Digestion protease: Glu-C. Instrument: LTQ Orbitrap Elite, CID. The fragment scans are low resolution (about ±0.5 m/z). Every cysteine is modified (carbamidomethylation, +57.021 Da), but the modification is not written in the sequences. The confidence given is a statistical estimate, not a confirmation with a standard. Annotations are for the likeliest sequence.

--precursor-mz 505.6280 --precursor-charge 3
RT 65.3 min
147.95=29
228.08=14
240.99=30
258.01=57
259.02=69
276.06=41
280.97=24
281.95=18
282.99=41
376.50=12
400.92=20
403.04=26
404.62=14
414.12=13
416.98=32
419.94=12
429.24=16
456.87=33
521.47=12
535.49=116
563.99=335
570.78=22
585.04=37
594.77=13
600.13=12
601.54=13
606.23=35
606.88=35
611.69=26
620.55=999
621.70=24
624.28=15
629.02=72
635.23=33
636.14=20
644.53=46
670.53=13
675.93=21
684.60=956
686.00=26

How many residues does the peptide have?
13 amino acid residues.

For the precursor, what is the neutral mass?
It is 1513.862 Da, since (m/z − 1.00728) × 3 gives that value.

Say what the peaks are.
| m/z | ion |
|---|---|
| 147.95 | y1 +E |
| 276.06 | y2 +Q |
| 644.53 | y11^2 |
| 535.49 | b9^2 |
| 563.99 | b10^2 +G |
| 620.55 | b11^2 +I |
| 684.60 | b12^2 +Q |
| 258.01 | y2-H2O |

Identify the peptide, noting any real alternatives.
#1 VKPYLVRNVGIQE, probability 99%

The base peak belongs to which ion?
Peak at m/z 620.55, assigned b11^2: the first 11 residues (VKPYLVRNVGI), charge 2+.

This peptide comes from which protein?
Putative leucine--tRNA ligase, cytoplasmic (lrs1, Q10490), residues 1046 to 1058.